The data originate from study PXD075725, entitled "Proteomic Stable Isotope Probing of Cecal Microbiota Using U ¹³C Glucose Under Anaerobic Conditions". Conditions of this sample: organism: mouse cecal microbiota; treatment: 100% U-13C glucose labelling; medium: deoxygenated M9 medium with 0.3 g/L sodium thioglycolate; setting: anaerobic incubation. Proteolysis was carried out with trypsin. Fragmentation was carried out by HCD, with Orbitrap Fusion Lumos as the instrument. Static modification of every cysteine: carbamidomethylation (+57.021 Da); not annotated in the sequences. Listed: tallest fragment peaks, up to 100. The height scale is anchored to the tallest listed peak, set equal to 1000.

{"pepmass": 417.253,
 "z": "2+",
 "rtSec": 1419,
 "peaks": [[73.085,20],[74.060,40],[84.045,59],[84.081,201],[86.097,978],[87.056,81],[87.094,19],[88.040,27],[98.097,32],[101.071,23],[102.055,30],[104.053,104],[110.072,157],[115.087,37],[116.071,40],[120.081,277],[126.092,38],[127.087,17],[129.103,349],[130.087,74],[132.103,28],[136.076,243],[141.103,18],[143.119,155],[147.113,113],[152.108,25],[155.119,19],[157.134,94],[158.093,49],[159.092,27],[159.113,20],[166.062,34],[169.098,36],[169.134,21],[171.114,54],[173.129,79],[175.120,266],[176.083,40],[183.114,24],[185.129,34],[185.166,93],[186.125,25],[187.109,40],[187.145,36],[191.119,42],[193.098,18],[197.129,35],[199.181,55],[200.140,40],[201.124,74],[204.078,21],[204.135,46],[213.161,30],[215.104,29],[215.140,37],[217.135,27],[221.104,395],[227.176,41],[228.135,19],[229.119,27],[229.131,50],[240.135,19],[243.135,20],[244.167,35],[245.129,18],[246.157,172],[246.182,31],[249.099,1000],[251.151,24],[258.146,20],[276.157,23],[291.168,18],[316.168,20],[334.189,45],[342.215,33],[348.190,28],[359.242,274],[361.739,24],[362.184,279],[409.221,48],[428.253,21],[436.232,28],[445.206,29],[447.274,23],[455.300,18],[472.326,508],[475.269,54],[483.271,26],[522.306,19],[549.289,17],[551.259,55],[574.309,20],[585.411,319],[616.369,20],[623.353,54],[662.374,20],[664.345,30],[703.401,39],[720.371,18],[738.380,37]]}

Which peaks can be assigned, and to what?
175.12 [y(1)+ +R], 246.16 [y(2)+ +A], 359.24 [y(3)+ +L], 472.33 [y(4)+ +I], 585.41 [y(5)+ +L], 361.74 [y(6)++ +H], 249.10 [b(2)+ +[Gln->pyro-Glu]-QH], 362.18 [b(3)+ +L], 475.27 [b(4)+ +I], 158.09 [y(1)-NH3+], 229.13 [y(2)-NH3+], 342.22 [y(3)-NH3+], 455.30 [y(4)-NH3+], 84.05 [a(1)+], 221.10 [a(2)+], 334.19 [a(3)+], 447.27 [a(4)+], 157.13 [internal-LA-CO], 185.13 [internal-LA], 199.18 [internal-LI-CO], 227.18 [internal-LI], 251.15 [internal-HL], 86.10 [imm(L/I)], 101.07 [imm(Q)], 110.07 [imm(H)]

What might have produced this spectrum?
[Gln->pyro-Glu]-QHLILAR
Reliability: near certain, 99%
Other contenders: n/a

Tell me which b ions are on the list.
b2, b3 and b4.